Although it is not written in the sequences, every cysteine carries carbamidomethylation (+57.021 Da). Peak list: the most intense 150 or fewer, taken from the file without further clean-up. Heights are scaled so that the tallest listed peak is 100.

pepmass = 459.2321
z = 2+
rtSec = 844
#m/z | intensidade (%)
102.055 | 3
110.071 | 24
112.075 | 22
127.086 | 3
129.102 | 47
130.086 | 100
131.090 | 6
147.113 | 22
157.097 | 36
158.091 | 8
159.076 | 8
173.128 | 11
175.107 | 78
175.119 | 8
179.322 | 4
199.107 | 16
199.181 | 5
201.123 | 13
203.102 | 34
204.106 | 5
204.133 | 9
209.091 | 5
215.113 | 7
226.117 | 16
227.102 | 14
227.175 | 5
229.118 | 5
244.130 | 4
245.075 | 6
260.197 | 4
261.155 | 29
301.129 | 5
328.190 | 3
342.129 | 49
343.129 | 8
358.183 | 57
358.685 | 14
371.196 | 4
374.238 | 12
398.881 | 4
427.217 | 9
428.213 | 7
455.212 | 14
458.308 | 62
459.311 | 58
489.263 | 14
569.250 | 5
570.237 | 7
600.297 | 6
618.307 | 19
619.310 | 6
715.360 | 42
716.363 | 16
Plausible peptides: {"TTPEDINK": "99%"}
Molecular formula: C38H64N10O16
Intensity explained: 66%
Bonds covered: 6 of 7
Matched peaks: Imm-E at 102.055, y1-18 at 129.102, y1-17 at 130.086, y1-17 isotope at 131.090, y1 at 147.113, a2 at 175.107, TP internal at 199.107, DI-28 internal at 201.123, b2 at 203.102, b2 isotope at 204.106, PE-18 internal at 209.091, PE internal at 227.102, DI internal at 229.118, y2-17 at 244.130, ED internal at 245.075, y2 at 261.155, PED internal at 342.129, PED internal isotope at 343.129, y6^2 at 358.183, y6^2 isotope at 358.685, y3 at 374.238, PEDI internal at 455.212, y4 at 489.263, PEDIN internal at 569.250, y5-18 at 600.297, y5 at 618.307, y5 isotope at 619.310, y6 at 715.360, y6 isotope at 716.363

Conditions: Digest: trypsin. Instrument = Q Exactive; fragmentation = HCD.